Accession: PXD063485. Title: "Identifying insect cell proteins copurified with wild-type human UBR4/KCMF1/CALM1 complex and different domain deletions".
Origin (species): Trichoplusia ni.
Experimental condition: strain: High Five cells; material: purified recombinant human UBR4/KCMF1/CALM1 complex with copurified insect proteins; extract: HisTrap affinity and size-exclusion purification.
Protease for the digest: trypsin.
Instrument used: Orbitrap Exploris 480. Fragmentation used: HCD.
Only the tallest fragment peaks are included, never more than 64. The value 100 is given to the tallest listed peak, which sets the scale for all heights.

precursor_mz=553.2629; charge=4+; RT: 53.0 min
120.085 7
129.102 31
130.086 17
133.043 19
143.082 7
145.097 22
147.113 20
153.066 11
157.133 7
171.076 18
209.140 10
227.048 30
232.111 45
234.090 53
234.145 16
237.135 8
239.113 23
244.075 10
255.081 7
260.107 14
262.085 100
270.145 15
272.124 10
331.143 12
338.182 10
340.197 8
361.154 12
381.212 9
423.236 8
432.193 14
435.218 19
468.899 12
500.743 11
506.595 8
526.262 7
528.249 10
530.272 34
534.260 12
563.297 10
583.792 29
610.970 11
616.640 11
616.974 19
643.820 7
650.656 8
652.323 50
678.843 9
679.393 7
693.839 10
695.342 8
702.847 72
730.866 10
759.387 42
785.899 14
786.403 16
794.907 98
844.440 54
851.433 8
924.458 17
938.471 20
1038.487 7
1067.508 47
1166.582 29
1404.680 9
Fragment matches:
m/z 147.113: y1 +K
m/z 234.145: y2 +S
m/z 381.212: y3 +F
m/z 679.393: y6 +RAA
m/z 340.197: y6^2+
m/z 851.433: y8 +GD
m/z 938.471: y9 +S
m/z 1067.508: y10 +E
m/z 534.260: y10^2+
m/z 1166.582: y11 +V
m/z 583.792: y11^2+
m/z 652.323: y12^2+ +H
m/z 435.218: y12^3+
m/z 1404.680: y13 +T
m/z 702.847: y13^2+
m/z 468.899: y13^3+
m/z 759.387: y14^2+ +I
m/z 506.595: y14^3+
m/z 794.907: y15^2+ +A
m/z 530.272: y15^3+
m/z 844.440: y16^2+ +V
m/z 563.297: y16^3+
m/z 924.458: y17^2+ +C[+57.0215]
m/z 616.640: y17^3+
m/z 262.085: b2 +TC[+57.0215]
m/z 129.102: y1-H2O
m/z 130.086: y1-NH3
m/z 693.839: y13-H2O^2+
m/z 785.899: y15-H2O^2+
m/z 244.075: b2-H2O
m/z 234.090: a2
m/z 143.082: internal AA
m/z 209.140: internal HV-CO
m/z 232.111: internal C[+57.0215]V-CO
m/z 237.135: internal HV
m/z 239.113: internal TH
m/z 260.107: internal C[+57.0215]V
m/z 331.143: internal C[+57.0215]VA
m/z 338.182: internal THV
m/z 361.154: internal TC[+57.0215]V
m/z 423.236: internal AITH
m/z 432.193: internal TC[+57.0215]VA
m/z 133.043: imm C(cam)
m/z 616.974: y17^3+ isotope
m/z 786.403: y15-H2O^2+ isotope
Best match: TC[+57.0215]TC[+57.0215]VAITHVESGDRAAFSK, 99%
Intensity explained: 83%; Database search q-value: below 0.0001; Observed mass: 2209.022 Da; Residues the ladder does not order: T1-C2, G13-D14, R15-A17